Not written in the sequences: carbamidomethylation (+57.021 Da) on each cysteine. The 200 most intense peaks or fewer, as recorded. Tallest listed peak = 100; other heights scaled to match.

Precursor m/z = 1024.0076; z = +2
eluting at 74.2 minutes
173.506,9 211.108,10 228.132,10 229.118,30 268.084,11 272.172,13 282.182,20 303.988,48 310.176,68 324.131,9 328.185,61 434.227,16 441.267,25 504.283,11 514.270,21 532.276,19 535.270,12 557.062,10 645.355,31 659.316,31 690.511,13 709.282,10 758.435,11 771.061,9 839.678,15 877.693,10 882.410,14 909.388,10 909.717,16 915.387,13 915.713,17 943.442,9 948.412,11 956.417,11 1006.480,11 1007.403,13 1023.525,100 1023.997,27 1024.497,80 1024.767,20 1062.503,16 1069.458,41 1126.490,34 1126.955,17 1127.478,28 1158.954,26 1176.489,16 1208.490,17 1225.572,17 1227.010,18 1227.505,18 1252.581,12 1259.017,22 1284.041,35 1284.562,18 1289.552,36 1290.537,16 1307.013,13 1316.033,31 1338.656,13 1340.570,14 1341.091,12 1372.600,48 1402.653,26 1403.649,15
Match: PLGTYILYGSSNM[Oxidation]VTGETK 90%
Formula: C90H143N21O31S | Monoisotopic mass: 2045.9980 Da | Mass error: +1.3 ppm | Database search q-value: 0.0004 | From protein: Vesicle amine transport 1 like (VAT1L, F6RA71) | Taxon: Bos taurus | Neutral mass: 2046.001 Da | Order not fixed by the main ion series: P1-Y5, S10-V14, G16-K19
Peak annotations: 1069.458 y10; 1289.552 y12; 1126.490 y11; 645.355 b6; 1023.997 precursor++; 1402.653 y13; 514.270 b5-H2O; 532.276 b5; 434.227 y4; 1062.503 y11-CH4SO; 1403.649 y13 iso1; 535.270 y5; 758.435 b7

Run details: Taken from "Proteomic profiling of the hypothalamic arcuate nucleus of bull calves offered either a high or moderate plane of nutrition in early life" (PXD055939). This one is from Bos taurus. The study asks how a high versus moderate plane of nutrition from 2 to 12 weeks of age affects the proteome of the hypothalamic arcuate nucleus in dairy bull calves, in the context of earlier reproductive development. Arcuate nucleus tissue was collected at 12 weeks of age from calves in both diet groups and analysed by label-free proteomics, alongside miRNA and mRNA sequencing. Sample conditions: material: hypothalamic arcuate nucleus. Proteins were subjected to digestion with trypsin. Run on Q Exactive HF, fragmented with HCD.